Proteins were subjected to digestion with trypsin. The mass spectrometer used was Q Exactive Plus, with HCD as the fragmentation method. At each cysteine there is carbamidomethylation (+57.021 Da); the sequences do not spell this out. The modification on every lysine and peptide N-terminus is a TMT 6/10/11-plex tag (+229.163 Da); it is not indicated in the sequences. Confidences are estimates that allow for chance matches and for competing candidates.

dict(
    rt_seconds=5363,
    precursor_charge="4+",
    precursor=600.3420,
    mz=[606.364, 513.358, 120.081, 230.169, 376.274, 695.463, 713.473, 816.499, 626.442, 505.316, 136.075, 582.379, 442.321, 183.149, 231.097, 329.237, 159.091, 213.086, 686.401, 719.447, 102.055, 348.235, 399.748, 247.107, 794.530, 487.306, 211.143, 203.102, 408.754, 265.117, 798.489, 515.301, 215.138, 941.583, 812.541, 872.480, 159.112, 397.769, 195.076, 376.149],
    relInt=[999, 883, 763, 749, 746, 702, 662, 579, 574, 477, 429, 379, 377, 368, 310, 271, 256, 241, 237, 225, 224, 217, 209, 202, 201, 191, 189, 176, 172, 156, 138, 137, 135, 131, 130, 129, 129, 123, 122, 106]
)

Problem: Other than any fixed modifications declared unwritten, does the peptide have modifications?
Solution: No, none to report.

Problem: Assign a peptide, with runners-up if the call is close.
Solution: VLALSVETEYTFPLTEK - 99%

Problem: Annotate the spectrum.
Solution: 102.06 = E immonium | 120.08 = F immonium | 136.08 = Y immonium | 183.15 = int PL-28 | 203.10 = int ET-28 | 211.14 = int PL | 213.09 = int ET-18 | 215.14 = int LT | 230.17 = whole tag | 231.10 = int ET | 247.11 = int YT-18 | 265.12 = int YT | 329.24 = b1 | 376.27 = y1 | 399.75 = y5-18(2+) | 408.75 = y5(2+) | 442.32 = b2 | 487.31 = y2-18 | 505.32 = y2 | 513.36 = b3 | 606.36 = y3 | 626.44 = b4 | 695.46 = b5-18 | 713.47 = b5 | 719.45 = y4 | 794.53 = b6-18 | 798.49 = y5-18 | 812.54 = b6 | 816.50 = y5 | 941.58 = b7

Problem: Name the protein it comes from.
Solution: Large ribosomal subunit protein uL10 (Rplp0, P14869), residues 248 to 264.